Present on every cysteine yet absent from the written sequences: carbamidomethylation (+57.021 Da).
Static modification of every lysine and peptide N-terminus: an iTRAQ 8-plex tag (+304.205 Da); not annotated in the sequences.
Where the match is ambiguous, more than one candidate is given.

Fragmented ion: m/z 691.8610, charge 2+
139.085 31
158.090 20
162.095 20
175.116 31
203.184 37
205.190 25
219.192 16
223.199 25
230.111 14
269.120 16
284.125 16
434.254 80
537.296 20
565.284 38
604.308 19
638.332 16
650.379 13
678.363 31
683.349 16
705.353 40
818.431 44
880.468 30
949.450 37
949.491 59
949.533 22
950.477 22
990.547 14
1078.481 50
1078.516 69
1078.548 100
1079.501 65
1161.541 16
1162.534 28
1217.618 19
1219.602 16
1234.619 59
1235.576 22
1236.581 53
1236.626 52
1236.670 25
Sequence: EMLTTQAER
Certainty: 99%
Theoretical neutral mass: 1381.7178 Da
Mass error: -7.5 ppm
Explained intensity: 28%
Bonds covered: 6 of 8
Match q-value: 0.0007
Neutral mass: 1381.707 Da
Order not fixed by the main ion series: Q6-E8
Assigned peaks:
- y1, 175.116
- y5, 604.308
- y6, 705.353
- y7, 818.431
- y8, 949.491
- b1, 434.254
- b5, 880.468
- y1-NH3, 158.090
- a2, 537.296
- a3, 650.379
- prec-NH3++, 683.349

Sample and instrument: Source organism: Felis catus. Sample conditions: time: 7 days post-infection. Cleaved with trypsin. Acquired on TripleTOF 5600.